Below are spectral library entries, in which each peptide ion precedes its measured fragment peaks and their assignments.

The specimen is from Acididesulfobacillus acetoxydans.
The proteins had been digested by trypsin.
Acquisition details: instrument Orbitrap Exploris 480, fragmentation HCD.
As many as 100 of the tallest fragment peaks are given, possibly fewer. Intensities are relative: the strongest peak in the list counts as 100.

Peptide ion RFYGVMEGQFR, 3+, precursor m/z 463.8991
[102.055,36](immonium E) [104.053,71](immonium M) [110.072,9]
[120.082,49](immonium F) [129.103,43] [130.869,6]
[133.250,6] [136.077,21](immonium Y) [143.119,14]
[147.114,10] [157.133,7] [175.120,44](y1)
[199.182,28] [201.125,6] [217.136,8]
[221.130,23] [227.177,14] [237.126,21]
[245.132,6] [249.123,11] [270.183,10]
[305.161,9](y2-NH3) [319.175,9] [322.190,12](y2)
[350.211,7] [399.238,8] [402.275,16]
[432.264,9] [439.759,7] [450.249,9](y3)
[474.268,7] [476.263,10] [496.269,9](a4)
[497.204,15] [507.269,81](y4) [511.292,8]
[515.356,14] [524.263,77](b4) [532.296,7]
[536.804,15] [540.272,7] [546.301,24]
[572.325,78] [575.820,9] [581.339,7]
[595.336,70](a5) [602.394,7] [611.337,28]
[618.307,17](y5-H2O) [619.291,8](y5-NH3) [623.334,100](b5)
[634.292,9] [636.313,90](y5) [639.846,91]
[640.654,7] [645.330,23] [645.847,22]
[652.385,11] [653.378,7] [659.393,30]
[664.382,30] [701.462,47] [714.443,8]
[724.403,13] [726.375,10](a6) [754.377,24](b6)
[767.354,44](y6) [778.441,7] [829.490,11]
Est. probability: 99%

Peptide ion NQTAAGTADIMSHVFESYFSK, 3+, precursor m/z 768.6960
[101.072,16](immonium Q) [102.056,17](immonium E) [120.082,71](immonium F)
[129.103,59](y1-H2O) [131.871,13] [132.078,63]
[136.077,35](immonium Y) [144.906,14] [147.114,31](y1)
[164.343,15] [173.094,19](internal TA) [175.120,16]
[226.084,43](b2-NH3) [234.147,38](y2) [243.110,100](b2)
[326.151,22](b3-H2O) [381.217,28](y3) [398.173,20](b4-NH3)
[631.316,27](y5) [641.514,17] [661.308,14]
[711.907,16] [737.842,16](y12(2+)) [757.683,21]
[763.395,18] [793.713,16] [830.909,18](y14(2+))
[831.401,20] [881.922,18] [907.441,53](y7)
[908.420,21] [909.932,54](y16(2+)) [910.436,70](y16(2+) isotope)
[924.422,17] [945.449,41](y17(2+)) [945.936,67]
[946.465,23] [953.012,17] [980.973,45](y18(2+))
[1006.474,19](y8) [1007.482,20](y8 isotope) [1031.499,30](y19(2+))
[1230.583,39](y10) [1361.654,33](y11)
Est. probability: 99%